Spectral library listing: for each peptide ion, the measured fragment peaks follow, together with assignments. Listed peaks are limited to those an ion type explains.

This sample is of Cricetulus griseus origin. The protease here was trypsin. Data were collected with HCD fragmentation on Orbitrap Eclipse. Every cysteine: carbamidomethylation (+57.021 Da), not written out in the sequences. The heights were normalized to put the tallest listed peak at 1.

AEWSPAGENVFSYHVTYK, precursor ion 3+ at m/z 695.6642
(1514.724;0.06) [y(13)]  (1443.689;0.10) [y(12)]  (1257.625;0.13) [y(10)]  (1143.583;0.08) [y(9)]
(1044.515;0.42) [y(8)]  (942.951;0.07) [y(16)^2]  (934.437;0.05) [y(16)-NH3^2]  (897.447;0.22) [y(7)]
(849.910;0.32) [y(15)^2]  (841.399;0.06) [y(15)-NH3^2]  (840.906;0.04) [y(15)-H2O^2]  (810.415;0.08) [y(6)]
(806.394;1.00) [y(14)^2]  (797.887;0.10) [y(14)-NH3^2]  (797.389;0.07) [y(14)-H2O^2]  (757.868;0.10) [y(13)^2]
(722.350;0.13) [y(12)^2]  (647.351;0.16) [y(5)]  (568.274;0.12) [internal PAGENV]  (522.763;0.04) [y(8)^2]
(510.293;0.08) [y(4)]  (474.199;0.15) [b(4)]  (469.205;0.06) [internal PAGEN]  (411.225;0.18) [y(3)]
(387.167;0.11) [b(3)]  (355.162;0.10) [internal PAGE]  (310.177;0.08) [y(2)]  (274.119;0.15) [internal WS]
(246.124;0.06) [internal WS-CO]  (235.108;0.06) [internal FS]  (226.119;0.06) [internal PAG]  (201.124;0.05) [internal VT]
(201.087;0.27) [b(2)]  (185.092;0.04) [internal SP]  (173.092;0.27) [a(2)]  (169.097;0.05) [internal PA]
(159.092;0.63) [immonium W]
Confidence in the match: near certain